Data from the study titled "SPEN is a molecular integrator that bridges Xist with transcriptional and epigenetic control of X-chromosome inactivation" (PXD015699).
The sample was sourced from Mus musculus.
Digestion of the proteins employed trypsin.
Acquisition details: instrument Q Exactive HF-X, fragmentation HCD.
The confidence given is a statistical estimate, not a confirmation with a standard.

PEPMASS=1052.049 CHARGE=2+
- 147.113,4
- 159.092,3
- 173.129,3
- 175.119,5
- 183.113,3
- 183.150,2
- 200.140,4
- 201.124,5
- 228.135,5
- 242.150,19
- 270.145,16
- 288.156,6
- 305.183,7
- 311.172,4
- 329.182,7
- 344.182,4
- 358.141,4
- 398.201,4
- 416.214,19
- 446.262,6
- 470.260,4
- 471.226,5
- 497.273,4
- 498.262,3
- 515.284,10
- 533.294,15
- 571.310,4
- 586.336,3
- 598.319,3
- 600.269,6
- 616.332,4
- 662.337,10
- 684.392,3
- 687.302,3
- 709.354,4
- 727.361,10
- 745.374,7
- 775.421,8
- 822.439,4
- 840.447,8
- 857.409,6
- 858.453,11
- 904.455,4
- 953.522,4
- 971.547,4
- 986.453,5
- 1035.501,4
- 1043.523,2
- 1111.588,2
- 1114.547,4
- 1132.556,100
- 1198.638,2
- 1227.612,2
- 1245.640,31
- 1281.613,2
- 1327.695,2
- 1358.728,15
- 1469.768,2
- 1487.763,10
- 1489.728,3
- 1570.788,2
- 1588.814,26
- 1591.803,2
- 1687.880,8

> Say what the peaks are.
- 147.113: y1
- 173.129: internal SL-CO
- 183.113: internal SL-H2O
- 200.140: internal QV-CO
- 201.124: internal SL
- 228.135: internal QV
- 242.150: internal LQ
- 270.145: b3-H2O
- 288.156: b3
- 311.172: internal SLQ-H2O
- 329.182: internal SLQ
- 344.182: internal TEL
- 358.141: internal PME
- 398.201: b4-H2O
- 416.214: b4
- 446.262: y4
- 471.226: internal LPME
- 497.273: b5-H2O
- 498.262: b5-NH3
- 515.284: b5
- 533.294: y5
- 598.319: b6-H2O
- 600.269: internal PMEIE
- 616.332: b6
- 662.337: y6
- 687.302: internal PMEIES
- 727.361: b7-H2O
- 745.374: b7
- 775.421: y7
- 840.447: b8-H2O
- 858.453: b8
- 904.455: y8
- 953.522: b9-H2O
- 971.547: b9
- 1035.501: y9
- 1114.547: y10-H2O
- 1132.556: y10
- 1245.640: y11
- 1358.728: y12
- 1469.768: y13-H2O
- 1487.763: y13
- 1570.788: b14
- 1588.814: y14
- 1687.880: y15

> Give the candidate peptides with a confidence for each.
SSLQVTELLPMEIESGLEK (98%)

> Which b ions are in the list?
b3, b4, b5, b6, b7, b8, b9 and b14.

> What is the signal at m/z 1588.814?
The annotation at m/z 1588.814 is y14, which stands for the last 14 residues (TELLPMEIESGLEK), charge 1+.